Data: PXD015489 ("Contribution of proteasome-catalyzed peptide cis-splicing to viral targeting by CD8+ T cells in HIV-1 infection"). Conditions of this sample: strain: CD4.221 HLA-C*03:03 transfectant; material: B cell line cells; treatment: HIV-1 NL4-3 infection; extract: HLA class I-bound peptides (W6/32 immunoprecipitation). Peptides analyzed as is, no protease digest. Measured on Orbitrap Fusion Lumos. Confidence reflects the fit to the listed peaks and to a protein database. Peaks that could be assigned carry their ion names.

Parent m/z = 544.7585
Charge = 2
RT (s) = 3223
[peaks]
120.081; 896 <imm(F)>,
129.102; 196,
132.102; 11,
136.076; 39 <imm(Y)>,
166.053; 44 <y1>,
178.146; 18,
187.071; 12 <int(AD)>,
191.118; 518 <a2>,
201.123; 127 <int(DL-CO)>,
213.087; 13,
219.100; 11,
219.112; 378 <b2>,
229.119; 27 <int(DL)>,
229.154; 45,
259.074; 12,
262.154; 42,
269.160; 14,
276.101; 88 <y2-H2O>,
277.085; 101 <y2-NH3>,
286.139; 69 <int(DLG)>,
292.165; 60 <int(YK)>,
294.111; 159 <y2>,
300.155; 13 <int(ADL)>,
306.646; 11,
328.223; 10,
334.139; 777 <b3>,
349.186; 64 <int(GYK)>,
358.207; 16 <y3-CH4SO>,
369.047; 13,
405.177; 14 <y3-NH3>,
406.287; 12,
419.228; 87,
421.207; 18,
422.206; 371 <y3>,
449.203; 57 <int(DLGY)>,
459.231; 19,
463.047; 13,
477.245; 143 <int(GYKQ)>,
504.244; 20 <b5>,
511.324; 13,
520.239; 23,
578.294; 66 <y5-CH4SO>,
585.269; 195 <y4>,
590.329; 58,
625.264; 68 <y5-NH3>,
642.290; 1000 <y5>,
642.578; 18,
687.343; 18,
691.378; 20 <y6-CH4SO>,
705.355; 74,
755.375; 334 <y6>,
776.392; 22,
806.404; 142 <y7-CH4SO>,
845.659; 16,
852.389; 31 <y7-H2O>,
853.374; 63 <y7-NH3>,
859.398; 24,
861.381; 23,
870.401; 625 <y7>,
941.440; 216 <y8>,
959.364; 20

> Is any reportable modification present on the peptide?
Yes, specifically oxidation on M9.

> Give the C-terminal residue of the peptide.
The residue is methionine (M).

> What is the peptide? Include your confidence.
FADLGYKQM(ox) - 99%

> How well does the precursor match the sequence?
A theoretical m/z of 544.7577 puts the error at +1.5 ppm.

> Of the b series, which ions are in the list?
b2, b3 and b5.

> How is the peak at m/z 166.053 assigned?
m/z: 166.053 | Ion: y1 | Description: the last residue (M), charge 1+

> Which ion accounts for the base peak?
Peak at m/z 642.290, assigned y5: the last 5 residues (GYKQM), charge 1+.